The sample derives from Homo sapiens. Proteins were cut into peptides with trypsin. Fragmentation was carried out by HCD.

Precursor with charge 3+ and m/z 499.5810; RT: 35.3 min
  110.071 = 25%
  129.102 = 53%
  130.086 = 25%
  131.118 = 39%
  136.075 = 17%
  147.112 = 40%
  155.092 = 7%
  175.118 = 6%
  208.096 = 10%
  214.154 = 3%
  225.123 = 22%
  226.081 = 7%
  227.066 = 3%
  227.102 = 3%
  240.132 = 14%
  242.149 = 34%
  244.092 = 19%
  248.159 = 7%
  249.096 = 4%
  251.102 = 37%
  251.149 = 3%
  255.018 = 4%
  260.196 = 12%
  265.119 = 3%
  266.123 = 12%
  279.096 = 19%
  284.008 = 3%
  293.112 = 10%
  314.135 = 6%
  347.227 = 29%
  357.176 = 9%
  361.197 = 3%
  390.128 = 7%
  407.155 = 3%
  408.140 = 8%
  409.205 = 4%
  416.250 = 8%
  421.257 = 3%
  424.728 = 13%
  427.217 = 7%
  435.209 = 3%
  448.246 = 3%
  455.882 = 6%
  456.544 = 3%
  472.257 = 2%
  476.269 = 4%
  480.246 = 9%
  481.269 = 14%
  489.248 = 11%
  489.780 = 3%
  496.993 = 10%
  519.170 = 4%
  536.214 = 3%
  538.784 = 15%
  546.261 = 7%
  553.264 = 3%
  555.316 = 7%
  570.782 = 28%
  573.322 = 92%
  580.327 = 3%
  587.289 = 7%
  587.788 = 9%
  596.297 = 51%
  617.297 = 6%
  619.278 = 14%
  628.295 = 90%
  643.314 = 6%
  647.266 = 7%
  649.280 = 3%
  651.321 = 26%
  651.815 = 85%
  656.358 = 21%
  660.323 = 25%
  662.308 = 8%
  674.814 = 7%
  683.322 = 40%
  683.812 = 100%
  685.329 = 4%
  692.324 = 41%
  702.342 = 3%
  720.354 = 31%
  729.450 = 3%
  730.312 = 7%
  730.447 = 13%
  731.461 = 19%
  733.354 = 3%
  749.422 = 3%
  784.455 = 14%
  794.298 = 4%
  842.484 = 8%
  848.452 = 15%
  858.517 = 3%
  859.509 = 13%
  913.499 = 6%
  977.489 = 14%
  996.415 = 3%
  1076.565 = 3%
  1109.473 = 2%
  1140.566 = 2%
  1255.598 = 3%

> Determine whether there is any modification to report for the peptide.
Yes, the following: oxidation on M7.

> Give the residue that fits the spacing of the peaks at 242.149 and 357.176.
The gap equals 115.027 and corresponds to aspartate (D), which has a residue mass of 115.027.

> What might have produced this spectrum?
IQDYEKM(ox)PESIK
Estimated confidence: 99%

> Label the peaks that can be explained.
129.102 y1-H2O, 130.086 y1-NH3, 136.075 imm Y, 147.112 y1, 214.154 a2, 225.123 b2-NH3, 227.102 internal-PE, 242.149 b2, 244.092 internal-QD, 251.102 internal-DY-CO, 260.196 y2, 265.119 internal-YE-CO, 279.096 internal-DY, 293.112 internal-YE, 314.135 internal-PES, 347.227 y3, 357.176 b3, 390.128 internal-DYE-H2O, 407.155 internal-QDY, 408.140 internal-DYE, 424.728 y7++, 427.217 internal-PESI, 476.269 y4, 480.246 y8-H2O++, 489.248 y8++, 538.784 y9-CH4SO++, 555.316 y5-H2O, 570.782 y9++, 573.322 y5, 596.297 y10-CH4SO++, 619.278 b10++, 628.295 y10++, 649.280 b5, 656.358 y6-CH4SO, 660.323 y11-CH4SO++, 683.322 y11-H2O++, 683.812 y11-NH3++, 692.324 y11++, 702.342 y6-H2O, 720.354 y6, 784.455 y7-CH4SO, 848.452 y7, 913.499 y8-CH4SO, 977.489 y8, 1076.565 y9-CH4SO, 1140.566 y9

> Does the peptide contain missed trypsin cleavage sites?
1 (after K6).